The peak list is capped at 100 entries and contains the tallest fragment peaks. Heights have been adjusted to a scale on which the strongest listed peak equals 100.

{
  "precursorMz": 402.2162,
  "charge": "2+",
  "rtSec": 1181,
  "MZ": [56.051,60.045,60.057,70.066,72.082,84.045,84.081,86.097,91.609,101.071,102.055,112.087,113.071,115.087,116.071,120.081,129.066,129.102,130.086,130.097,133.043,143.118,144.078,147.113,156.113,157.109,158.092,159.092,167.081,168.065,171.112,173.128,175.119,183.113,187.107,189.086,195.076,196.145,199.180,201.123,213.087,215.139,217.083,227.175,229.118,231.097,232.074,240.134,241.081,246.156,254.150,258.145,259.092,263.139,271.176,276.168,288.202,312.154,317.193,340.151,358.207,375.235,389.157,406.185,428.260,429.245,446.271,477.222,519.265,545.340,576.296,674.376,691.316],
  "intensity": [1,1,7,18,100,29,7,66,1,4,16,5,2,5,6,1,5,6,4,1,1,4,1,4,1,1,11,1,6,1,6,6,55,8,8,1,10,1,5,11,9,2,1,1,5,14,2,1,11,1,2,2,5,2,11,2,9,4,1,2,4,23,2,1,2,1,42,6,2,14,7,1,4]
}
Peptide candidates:
#1 EEVASLR 0.99
Calculated mass: 802.4185 Da | Mass error: -0.8 ppm | Share of listed intensity explained: 75% | Organism: Homo sapiens
Fragment ions: 60.05 = Imm-S | 72.08 = Imm-V | 84.05 = Imm-E-H2O | 86.10 = Imm-L/I | 102.06 = a1+ | 112.09 = Imm-R-NH3 | 143.12 = int(VA-CO) | 157.11 = y1-H2O+ | 158.09 = y1-NH3+ | 171.11 = int(VA) | 173.13 = int(SL-CO) | 175.12 = y1+ | 183.11 = int(SL-H2O) | 201.12 = int(SL) | 229.12 = int(EV) | 231.10 = a2+ | 240.13 = int(VAS-H2O) | 241.08 = b2-H2O+ | 258.15 = int(VAS) | 259.09 = b2+ | 271.18 = y2-NH3+ | 288.20 = y2+ | 340.15 = b3-H2O+ | 358.21 = y3-NH3+ | 375.24 = y3+ | 428.26 = y4-H2O+ | 429.25 = y4-NH3+ | 446.27 = y4+ | 545.34 = y5+ | 674.38 = y6+

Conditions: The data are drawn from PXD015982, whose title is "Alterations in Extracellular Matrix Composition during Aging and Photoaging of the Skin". The biological source of the sample is Homo sapiens. The sample: material: skin, inner arm (sun-protected). Digestion: trypsin. MS used: LTQ Orbitrap Velos.